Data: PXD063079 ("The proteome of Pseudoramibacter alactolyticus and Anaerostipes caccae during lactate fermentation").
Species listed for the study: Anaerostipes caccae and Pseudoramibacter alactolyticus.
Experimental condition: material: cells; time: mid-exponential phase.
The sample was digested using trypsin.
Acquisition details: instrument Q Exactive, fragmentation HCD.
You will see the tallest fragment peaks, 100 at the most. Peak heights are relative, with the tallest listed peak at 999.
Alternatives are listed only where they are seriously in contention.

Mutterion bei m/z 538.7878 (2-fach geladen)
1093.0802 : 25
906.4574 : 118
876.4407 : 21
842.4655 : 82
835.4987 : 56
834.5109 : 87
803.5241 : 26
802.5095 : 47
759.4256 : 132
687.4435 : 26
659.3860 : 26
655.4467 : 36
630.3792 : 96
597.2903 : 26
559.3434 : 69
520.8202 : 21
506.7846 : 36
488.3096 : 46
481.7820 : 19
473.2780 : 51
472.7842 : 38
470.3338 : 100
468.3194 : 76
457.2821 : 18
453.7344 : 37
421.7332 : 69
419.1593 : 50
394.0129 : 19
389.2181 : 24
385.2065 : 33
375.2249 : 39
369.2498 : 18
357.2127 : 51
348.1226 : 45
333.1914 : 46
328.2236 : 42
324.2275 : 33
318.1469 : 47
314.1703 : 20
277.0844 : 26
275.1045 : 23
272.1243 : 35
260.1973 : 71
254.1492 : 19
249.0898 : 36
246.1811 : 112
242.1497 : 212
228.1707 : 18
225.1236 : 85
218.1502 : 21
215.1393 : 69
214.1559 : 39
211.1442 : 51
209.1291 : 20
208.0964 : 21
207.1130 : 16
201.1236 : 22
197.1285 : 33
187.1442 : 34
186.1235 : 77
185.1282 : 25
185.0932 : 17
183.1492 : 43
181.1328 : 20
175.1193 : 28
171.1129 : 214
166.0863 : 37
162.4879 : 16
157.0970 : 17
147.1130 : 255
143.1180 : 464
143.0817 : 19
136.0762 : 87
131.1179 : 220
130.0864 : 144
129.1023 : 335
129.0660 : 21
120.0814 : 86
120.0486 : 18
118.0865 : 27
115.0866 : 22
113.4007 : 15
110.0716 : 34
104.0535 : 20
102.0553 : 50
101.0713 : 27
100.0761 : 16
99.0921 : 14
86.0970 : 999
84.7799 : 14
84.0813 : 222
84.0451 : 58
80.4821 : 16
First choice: AVM(ox)EAAIEVK 99%
Modified residues: oxidation on M3
Calculated monoisotopic mass: 1075.5583 Da
Bond coverage: 8 of 9
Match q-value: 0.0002
From protein: Pyruvate, phosphate dikinase (ppdK, B0MAG9)
Residues: 683-692
Taxon: Anaerostipes caccae
Neutral mass: 1075.561 Da
Fragment matches: 84.0451 is imm(E-H2O), 84.0813 is imm(K-NH3), 86.0970 is imm(L/I), 102.0553 is imm(E), 104.0535 is imm(M), 115.0866 is internal AA-CO, 129.1023 is y1-H2O, 130.0864 is y1-NH3, 143.0817 is internal AA, 143.1180 is a2, 147.1130 is y1, 171.1129 is b2, 185.1282 is internal AI, 228.1707 is y2-H2O, 246.1811 is y2, 249.0898 is internal M(ox)E-CO, 254.1492 is b3-CH4SO, 272.1243 is internal EAA, 277.0844 is internal M(ox)E, 314.1703 is internal AIE, 318.1469 is b3, 348.1226 is internal M(ox)EA, 357.2127 is y3-H2O, 375.2249 is y3, 385.2065 is internal EAAI, 419.1593 is internal M(ox)EAA, 421.7332 is y8-CH4SO++, 453.7344 is y8++, 488.3096 is y4, 506.7846 is p-CH4SO++, 559.3434 is y5, 630.3792 is y6, 759.4256 is y7, 842.4655 is y8-CH4SO, 906.4574 is y8